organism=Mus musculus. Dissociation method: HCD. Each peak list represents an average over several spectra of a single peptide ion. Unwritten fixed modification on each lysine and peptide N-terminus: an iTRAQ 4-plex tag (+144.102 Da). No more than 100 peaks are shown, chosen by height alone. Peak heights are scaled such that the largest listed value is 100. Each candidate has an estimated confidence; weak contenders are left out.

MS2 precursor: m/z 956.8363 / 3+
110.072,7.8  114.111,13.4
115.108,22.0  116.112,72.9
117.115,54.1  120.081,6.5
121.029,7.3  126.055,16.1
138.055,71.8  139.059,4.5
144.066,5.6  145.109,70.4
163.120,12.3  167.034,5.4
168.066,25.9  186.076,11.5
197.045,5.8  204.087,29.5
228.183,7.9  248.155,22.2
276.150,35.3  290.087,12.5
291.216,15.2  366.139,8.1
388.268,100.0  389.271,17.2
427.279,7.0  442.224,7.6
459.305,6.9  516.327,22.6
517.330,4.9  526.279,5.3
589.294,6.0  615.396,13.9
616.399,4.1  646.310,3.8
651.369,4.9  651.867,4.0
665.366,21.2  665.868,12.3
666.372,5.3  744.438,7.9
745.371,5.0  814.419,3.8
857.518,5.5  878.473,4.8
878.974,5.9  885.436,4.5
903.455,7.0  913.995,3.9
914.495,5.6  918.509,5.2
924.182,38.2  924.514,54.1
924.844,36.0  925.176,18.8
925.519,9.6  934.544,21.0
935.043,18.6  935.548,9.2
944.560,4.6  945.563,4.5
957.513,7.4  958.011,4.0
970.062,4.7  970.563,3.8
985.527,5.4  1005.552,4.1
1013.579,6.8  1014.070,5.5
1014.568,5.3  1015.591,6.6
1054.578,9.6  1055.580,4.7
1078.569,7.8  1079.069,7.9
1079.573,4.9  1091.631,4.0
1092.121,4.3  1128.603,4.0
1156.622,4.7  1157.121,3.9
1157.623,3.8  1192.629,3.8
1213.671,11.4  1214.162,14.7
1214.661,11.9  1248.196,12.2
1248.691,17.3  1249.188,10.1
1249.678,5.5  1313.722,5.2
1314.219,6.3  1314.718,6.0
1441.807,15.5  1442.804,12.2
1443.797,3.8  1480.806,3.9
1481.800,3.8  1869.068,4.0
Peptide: MPS(+79.97)FGVSAPGKPSLEASLEVGAPK
How sure: 99%
Could also be: nothing close
Modifications: phosphorylation on S3
Explained intensity: 71%
Bonds covered: 15 of 23
Explained peaks:
y1+	291.216
y2+	388.268
y3+	459.305
y4+	516.327
y5+	615.396
y6+	744.438
y7+	857.518
y8+	944.560
y9+	1015.591
y13+	1441.807
y16++	934.544
y17++	970.062
y18++	1013.579
y20++	1091.631
b1+	276.150
y23-H3PO4++	1248.196
b3-H3PO4+	442.224
b4-H3PO4+	589.294
b5-H3PO4+	646.310
b8-H3PO4+	903.455
b11-H3PO4++	665.366
b15-H3PO4++	878.473
b16-H3PO4++	913.995
b19-H3PO4++	1078.569
b21-H3PO4++	1156.622
a1+	248.155
prec-H3PO4+++	924.182
PGK internal	427.279
immonium F	120.081
intact tag	145.109
reporter ion	114.111
reporter ion	115.108
reporter ion	116.112
reporter ion	117.115
y2+ isotope	389.271
y4+ isotope	517.330
y5+ isotope	616.399
b11-H3PO4++ isotope	665.868
b11-H3PO4++ 2nd isotope	666.372
b15-H3PO4++ isotope	878.974
b16-H3PO4++ isotope	914.495
prec-H3PO4+++ isotope	924.514
prec-H3PO4+++ 2nd isotope	924.844
prec-H3PO4+++ 3rd isotope	925.176
y16++ isotope	935.043
y16++ 2nd isotope	935.548
y8+ isotope	945.563
y17++ isotope	970.563
y18++ isotope	1014.070
y18++ 2nd isotope	1014.568
b19-H3PO4++ isotope	1079.069
b19-H3PO4++ 2nd isotope	1079.573
y20++ isotope	1092.121
b21-H3PO4++ isotope	1157.121
b21-H3PO4++ 2nd isotope	1157.623
y23-H3PO4++ isotope	1248.691
y23-H3PO4++ 2nd isotope	1249.188
y23-H3PO4++ 3rd isotope	1249.678
y13+ isotope	1442.804
y13+ 2nd isotope	1443.797